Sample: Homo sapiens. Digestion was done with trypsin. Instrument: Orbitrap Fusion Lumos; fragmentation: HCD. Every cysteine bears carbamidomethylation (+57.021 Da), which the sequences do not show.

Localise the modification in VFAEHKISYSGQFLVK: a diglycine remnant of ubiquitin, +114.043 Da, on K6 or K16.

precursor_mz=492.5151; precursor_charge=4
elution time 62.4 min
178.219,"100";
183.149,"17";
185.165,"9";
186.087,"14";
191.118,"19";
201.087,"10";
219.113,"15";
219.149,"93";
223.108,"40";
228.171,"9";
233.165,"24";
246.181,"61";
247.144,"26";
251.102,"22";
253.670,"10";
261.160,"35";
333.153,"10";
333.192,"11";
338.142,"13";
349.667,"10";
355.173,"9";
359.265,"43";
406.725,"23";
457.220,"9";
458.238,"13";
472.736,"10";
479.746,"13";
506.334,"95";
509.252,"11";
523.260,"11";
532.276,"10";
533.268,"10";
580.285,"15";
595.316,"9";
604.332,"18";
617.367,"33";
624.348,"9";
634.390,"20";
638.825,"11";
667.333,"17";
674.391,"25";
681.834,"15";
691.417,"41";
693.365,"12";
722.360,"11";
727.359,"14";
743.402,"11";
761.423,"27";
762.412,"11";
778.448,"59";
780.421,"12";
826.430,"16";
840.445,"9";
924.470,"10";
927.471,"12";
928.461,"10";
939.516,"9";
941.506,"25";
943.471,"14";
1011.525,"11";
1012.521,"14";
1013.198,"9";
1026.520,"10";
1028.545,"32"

The answer is K6, corresponding to VFAEHK[GG]ISYSGQFLVK. K6 fits y2 at 246.181, y4 at 506.334 and y7 at 778.448; the alternative, K16, fails to.

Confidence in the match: 99%
Peak assignments: y4 (506.334); a2 (219.149); y2 (246.181); y7 (778.448); y3 (359.265); y6 (691.417); SY-CO internal (223.108); FL internal (261.160); y5-NH3 (617.367); y9 (1028.545); y7-NH3 (761.423); b2 (247.144); y8 (941.506); y6-NH3 (674.391); FL-CO internal (233.165); SY internal (251.102); y5 (634.390); FA-CO internal (191.118); b11^2 (667.333); b6 (826.430); FA internal (219.113); AEHK[GG] internal (580.285); GQ internal (186.087); y9-NH3 isotope (1012.521); b10^2 (638.825); b12-H2O^2 (722.360); y9-NH3 (1011.525); y8-NH3 (924.470); GQF internal (333.153); b8 (1026.520); AE internal (201.087); y4^2 (253.670); y2-H2O (228.171); b7 (939.516)